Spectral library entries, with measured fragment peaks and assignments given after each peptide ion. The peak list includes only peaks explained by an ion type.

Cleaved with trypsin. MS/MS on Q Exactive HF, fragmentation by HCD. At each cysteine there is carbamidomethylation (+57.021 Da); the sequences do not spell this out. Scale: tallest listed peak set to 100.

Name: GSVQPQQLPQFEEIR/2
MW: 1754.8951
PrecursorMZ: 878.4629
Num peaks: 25
101.07 23 imm Q
120.08 6 imm F
175.12 19 y(1)
187.11 4 int(SV)
226.12 96 b(3)-H2O
228.13 30 int(VQ)
244.13 16 b(3)
257.12 7 int(QQ)
288.20 16 y(2)
354.18 50 b(4)-H2O
372.19 8 b(4)
417.25 9 y(3)
459.74 4 y(7)^2
467.26 18 int(PQQL)
546.29 5 y(4)
684.35 6 y(11)-NH3^2
692.86 19 y(11)^2
747.89 12 y(12)-H2O^2
821.41 4 y(6)
918.47 100 y(7)
1031.55 22 y(8)
1142.59 4 y(9)-NH3
1159.61 17 y(9)
1287.67 5 y(10)
1384.72 66 y(11)
Match confidence: near certain

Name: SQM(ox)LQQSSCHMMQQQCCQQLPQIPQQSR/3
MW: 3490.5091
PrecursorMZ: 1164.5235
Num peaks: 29
101.07 2 imm Q
175.12 4 y(1)
216.10 9 b(2)
226.12 9 int(PQ)
233.13 2 int(M(ox)L-CO)
257.12 4 int(QQ)
261.13 2 int(M(ox)L)
262.15 5 y(2)
289.10 2 int(QC)
339.20 6 int(QLP)
363.13 10 b(3)
389.19 3 int(QM(ox)L)
390.21 3 y(3)
417.15 2 int(QQC)
448.22 2 a(4)
476.22 5 b(4)
477.26 3 y(8)^2
518.27 2 y(4)
598.29 4 y(5)-NH3
604.28 4 b(5)
615.32 100 y(5)
728.40 10 y(6)
732.33 2 b(6)
856.46 3 y(7)
936.49 3 y(8)-NH3
953.52 83 y(8)
1066.60 11 y(9)
1194.66 4 y(10)
1322.72 2 y(11)
Match confidence: near certain

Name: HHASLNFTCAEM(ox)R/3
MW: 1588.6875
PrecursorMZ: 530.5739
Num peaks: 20
102.06 10 imm E
110.07 57 imm H
120.08 100 imm F
133.04 11 imm C(cam)
175.12 42 y(1)
209.10 9 int(HA)
258.16 13 y(2)-CH4SO
275.13 33 b(2)
322.15 8 y(2)
328.15 9 b(3)-H2O
330.66 13 b(6)^2
433.19 10 b(4)
458.24 21 y(4)-CH4SO
522.23 22 y(4)
546.28 9 b(5)
618.27 43 y(5)-CH4SO
660.32 45 b(6)
682.27 30 y(5)
719.31 21 y(6)-CH4SO
783.31 16 y(6)
Match confidence: near certain